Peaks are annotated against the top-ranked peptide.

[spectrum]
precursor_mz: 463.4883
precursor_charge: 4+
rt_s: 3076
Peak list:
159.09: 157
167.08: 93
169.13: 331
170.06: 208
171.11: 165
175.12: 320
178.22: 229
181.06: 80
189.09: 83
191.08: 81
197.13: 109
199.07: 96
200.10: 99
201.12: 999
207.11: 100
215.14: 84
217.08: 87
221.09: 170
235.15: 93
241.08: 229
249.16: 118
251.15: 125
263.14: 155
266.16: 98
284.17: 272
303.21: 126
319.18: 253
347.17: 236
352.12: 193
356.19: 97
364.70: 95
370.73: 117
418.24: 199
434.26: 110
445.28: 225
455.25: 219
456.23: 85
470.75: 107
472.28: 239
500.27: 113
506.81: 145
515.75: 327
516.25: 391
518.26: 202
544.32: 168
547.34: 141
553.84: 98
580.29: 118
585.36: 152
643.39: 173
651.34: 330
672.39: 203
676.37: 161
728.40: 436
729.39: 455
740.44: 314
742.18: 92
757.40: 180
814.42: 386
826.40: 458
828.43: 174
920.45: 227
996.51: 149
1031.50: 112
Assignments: 175.12 y1+, 303.21 y2+, 434.26 y3+, 455.25 b4-NH3+, 472.28 b4+, 515.75 y8-H2O++, 516.25 y8-NH3++, 547.34 y4+, 585.36 b5+, 672.39 b6+, 676.37 y5+, 920.45 y7+
Candidate: KLTELSMQDEELMKR
Estimated probability: 0.99
Mods: none
Molecular formula: C77H135N21O27S2
Bonds covered: 9 of 14
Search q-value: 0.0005
Taxon: Homo sapiens
Order not shown by the fragments: K1-E4, M7-Q8, D9-E10

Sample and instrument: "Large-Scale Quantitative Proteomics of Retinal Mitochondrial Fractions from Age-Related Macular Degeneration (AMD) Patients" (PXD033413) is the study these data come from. Sample source (organism): Homo sapiens. Sample conditions: material: retinal pigment epithelium, organelle-enriched fraction; clinical group: no AMD (Minnesota Grading System stage 1). The peptides come from proteins digested with trypsin. Data were collected on Orbitrap Fusion Lumos.